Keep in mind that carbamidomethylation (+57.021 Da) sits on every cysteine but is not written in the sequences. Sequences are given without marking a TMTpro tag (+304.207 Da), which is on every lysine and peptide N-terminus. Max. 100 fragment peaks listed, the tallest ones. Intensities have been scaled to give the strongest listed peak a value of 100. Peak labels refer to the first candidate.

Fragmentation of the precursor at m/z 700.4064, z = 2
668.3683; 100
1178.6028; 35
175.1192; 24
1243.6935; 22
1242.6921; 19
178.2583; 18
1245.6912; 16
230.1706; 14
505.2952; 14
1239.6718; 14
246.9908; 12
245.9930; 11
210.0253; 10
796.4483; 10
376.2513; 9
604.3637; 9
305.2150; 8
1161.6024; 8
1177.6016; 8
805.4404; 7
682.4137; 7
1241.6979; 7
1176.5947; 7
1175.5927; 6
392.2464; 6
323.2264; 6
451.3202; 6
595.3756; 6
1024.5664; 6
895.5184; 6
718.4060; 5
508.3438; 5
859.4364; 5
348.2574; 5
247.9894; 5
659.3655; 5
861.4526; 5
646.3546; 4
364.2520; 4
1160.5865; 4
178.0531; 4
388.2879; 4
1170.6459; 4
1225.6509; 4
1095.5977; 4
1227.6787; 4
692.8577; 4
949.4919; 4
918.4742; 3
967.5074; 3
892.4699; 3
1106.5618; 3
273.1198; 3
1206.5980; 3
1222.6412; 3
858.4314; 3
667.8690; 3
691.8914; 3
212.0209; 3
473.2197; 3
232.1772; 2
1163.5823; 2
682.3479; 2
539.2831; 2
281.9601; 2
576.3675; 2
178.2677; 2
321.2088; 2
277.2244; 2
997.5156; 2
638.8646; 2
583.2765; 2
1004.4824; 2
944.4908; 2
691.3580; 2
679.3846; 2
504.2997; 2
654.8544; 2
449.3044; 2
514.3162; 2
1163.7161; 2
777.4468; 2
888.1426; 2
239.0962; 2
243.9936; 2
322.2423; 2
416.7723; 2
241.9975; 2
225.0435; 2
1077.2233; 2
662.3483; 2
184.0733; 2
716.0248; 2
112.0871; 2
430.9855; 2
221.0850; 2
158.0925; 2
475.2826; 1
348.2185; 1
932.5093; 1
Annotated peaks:
- y1, 451.3202
- y2, 508.3438
- y3, 595.3756
- y4, 682.4137
- y5, 796.4483
- y6, 895.5184
- y7, 1024.5664
- b1, 376.2513
- b2, 505.2952
- b3, 604.3637
- b4, 718.4060
- b5, 805.4404
- b6, 892.4699
- b7, 949.4919
- a1, 348.2574
- a3, 576.3675
- a5, 777.4468
- precursor-NH3 2+, 691.8914
- whole tag, 305.2150
Likeliest peptide: AEVNSSGK, probability 99%
Modifications: only the fixed ones
Formula: C47[13C]14H104N12[15N]4O20
Calculated monoisotopic mass: 1398.7964 Da
Mass error: +1.3 ppm
Matched intensity: 19%
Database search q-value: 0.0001
Order not shown by the fragments: none

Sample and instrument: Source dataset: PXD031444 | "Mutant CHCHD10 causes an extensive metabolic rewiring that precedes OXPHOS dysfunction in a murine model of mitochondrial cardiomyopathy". Organism: Mus musculus. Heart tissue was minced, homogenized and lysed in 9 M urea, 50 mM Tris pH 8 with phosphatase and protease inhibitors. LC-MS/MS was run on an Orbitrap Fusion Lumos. Conditions of this sample: material: heart. The peptides result from digestion with trypsin. Data were collected with HCD fragmentation on Orbitrap Fusion Lumos.